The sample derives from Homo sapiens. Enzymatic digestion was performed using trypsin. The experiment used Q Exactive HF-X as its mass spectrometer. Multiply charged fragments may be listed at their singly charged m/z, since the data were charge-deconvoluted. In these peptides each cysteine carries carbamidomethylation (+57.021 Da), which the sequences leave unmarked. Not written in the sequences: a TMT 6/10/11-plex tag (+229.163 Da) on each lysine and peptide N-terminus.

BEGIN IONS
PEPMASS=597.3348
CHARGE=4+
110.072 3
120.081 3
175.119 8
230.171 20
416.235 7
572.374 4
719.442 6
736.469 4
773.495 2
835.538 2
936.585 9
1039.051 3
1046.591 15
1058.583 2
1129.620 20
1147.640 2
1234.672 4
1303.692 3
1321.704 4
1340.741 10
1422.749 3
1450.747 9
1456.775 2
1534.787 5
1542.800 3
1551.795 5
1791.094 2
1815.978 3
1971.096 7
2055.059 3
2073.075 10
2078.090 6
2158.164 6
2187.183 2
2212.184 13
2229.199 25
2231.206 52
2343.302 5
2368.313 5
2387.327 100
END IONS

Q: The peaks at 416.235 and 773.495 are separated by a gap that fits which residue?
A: The two peaks differ by 357.260; this matches lysine (K) with a TMT 6/10/11-plex tag, residue mass 357.258.

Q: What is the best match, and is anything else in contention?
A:
  ADKASDTSSETVFGKR (99%)

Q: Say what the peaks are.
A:
y1 175.119
y4 736.469
y5 835.538
y6 936.585
y10 1340.741
y12 1542.800
y14 1971.096
b2 416.235
b3 773.495
b6 1046.591
b7 1147.640
b8 1234.672
b9 1321.704
b10 1450.747
b11 1551.795
y3-NH3 572.374
y4-NH3 719.442
b7-H2O 1129.620
b9-H2O 1303.692
a10 1422.749
immonium F 120.081
intact tag 230.171